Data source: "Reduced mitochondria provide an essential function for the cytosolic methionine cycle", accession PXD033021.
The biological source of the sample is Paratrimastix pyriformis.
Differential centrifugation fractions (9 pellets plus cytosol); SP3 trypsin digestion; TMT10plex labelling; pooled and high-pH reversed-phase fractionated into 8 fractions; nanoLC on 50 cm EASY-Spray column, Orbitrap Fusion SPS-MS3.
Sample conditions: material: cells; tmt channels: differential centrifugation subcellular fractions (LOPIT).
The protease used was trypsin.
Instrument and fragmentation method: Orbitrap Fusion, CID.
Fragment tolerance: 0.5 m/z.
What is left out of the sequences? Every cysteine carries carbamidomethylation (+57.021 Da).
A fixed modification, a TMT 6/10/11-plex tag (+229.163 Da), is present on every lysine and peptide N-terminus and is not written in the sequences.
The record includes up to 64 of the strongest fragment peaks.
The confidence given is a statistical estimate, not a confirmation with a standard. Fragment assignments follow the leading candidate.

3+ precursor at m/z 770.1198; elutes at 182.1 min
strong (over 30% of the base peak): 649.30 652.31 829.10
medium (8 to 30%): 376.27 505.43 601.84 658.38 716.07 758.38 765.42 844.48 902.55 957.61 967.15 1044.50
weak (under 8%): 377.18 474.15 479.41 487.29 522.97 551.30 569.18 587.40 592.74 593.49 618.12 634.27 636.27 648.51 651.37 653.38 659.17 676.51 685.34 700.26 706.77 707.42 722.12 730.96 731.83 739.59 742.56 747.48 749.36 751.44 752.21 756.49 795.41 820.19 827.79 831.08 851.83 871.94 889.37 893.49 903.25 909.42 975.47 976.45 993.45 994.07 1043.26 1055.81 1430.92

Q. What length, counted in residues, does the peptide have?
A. Number of residues: 17.

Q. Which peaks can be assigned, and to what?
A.
* 376.27 = y1
* 377.18 = y1 M+1
* 487.29 = y2-H2O
* 505.43 = y2
* 522.97 = b8++
* 551.30 = b9++
* 601.84 = b10++
* 634.27 = y3-H2O
* 649.30 = b11-H2O++
* 652.31 = y3
* 653.38 = y3 M+1
* 658.38 = b11++
* 676.51 = y10++
* 716.07 = b12++
* 747.48 = y4-H2O
* 765.42 = y4
* 829.10 = b14++
* 844.48 = b6
* 902.55 = b15++
* 957.61 = b7
* 967.15 = b16++
* 993.45 = y6
* 1044.50 = b8
* 1430.92 = b12

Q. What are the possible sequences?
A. ITSAEILSGTIDLIFEK
Confidence in the match: 99%

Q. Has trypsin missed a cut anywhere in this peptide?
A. Zero missed sites.